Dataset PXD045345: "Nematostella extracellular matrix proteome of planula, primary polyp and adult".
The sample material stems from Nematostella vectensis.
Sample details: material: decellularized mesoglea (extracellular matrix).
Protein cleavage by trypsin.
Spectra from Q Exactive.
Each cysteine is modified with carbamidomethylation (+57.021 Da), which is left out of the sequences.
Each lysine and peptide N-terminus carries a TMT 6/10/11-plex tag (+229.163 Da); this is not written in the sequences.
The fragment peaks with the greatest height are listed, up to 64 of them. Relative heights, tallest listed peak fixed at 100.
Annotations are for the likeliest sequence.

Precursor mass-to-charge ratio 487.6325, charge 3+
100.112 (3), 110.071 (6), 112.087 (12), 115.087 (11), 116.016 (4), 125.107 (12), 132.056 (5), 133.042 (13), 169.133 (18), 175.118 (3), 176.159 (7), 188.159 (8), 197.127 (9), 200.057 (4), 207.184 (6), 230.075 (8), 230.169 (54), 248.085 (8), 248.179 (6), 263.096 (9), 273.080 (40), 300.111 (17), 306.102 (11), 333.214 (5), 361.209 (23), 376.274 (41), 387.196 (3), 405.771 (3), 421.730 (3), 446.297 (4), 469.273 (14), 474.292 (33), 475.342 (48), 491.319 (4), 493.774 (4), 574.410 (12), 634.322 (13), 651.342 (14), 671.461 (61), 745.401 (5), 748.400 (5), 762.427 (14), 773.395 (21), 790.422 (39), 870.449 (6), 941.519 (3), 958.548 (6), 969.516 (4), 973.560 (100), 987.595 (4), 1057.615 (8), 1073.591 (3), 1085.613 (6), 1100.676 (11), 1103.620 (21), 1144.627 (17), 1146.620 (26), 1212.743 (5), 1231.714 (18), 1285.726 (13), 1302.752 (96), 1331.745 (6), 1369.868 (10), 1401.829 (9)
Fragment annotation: 376.274 y1 +K | 475.342 y2 +V | 574.410 y3 +V | 671.461 y4 +P | 987.595 y6 +CR | 1100.676 y7 +I | 361.209 b1 +M | 474.292 b2 +I | 634.322 b3 +C | 790.422 b4 +R | 493.774 b6^2 +PV | 1085.613 b7 +V | 405.771 y5-17^2 | 773.395 b4-17 | 870.449 b5-17 | 969.516 b6-17 | 333.214 a1 | 446.297 a2 | 762.427 a4 | 1057.615 a7 | 112.087 immonium R-17 | 133.042 immonium C(cam) | 230.169 cleaved tag
Rank 1: MICRPVVK
Estimated confidence: very strong
PTMs: only the fixed ones | Elemental formula: C59[13C]8H119N15[15N]2O14S2 | Cleavages seen: 7 of 7 | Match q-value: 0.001 | From protein: Uncharacterized protein (NEMVEDRAFT_v1g207973, A7S7G4) | Residues: 56-63 | Organism: Nematostella vectensis | Neutral mass: 1459.876 Da | Specificity: one end was not made by the enzyme